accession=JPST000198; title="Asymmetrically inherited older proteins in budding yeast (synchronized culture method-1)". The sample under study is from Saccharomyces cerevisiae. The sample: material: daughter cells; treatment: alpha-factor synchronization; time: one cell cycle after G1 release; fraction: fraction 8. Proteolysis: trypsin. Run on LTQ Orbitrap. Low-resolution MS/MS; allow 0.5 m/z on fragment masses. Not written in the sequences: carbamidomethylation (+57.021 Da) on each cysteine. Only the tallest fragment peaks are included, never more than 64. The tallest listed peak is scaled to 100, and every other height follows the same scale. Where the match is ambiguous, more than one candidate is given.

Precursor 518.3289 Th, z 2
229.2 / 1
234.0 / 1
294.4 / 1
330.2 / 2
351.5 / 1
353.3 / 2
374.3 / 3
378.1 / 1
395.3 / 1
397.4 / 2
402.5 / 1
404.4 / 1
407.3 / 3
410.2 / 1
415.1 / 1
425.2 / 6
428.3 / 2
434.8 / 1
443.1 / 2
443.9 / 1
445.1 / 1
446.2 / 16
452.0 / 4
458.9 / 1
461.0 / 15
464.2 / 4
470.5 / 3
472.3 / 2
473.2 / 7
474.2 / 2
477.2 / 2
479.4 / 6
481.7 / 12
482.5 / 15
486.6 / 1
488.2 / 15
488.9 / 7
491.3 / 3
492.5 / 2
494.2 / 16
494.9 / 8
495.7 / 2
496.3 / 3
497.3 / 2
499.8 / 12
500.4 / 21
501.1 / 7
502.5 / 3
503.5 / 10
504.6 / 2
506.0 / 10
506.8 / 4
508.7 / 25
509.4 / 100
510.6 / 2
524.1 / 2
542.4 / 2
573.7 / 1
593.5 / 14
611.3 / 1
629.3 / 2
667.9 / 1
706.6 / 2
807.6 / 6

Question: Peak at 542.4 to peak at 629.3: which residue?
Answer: gap=86.9; residue=serine (S); residue mass=87.0

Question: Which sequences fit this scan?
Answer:
- IDTIVSILR(+6.02) (very high, 99%)

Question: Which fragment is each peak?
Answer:
| m/z | ion |
|---|---|
| 407.3 | y3 |
| 494.2 | y4 |
| 593.5 | y5 |
| 807.6 | y7 |
| 443.1 | b4 |
| 542.4 | b5 |
| 629.3 | b6 |
| 425.2 | b4-H2O |
| 509.4 | precursor-H2O++ |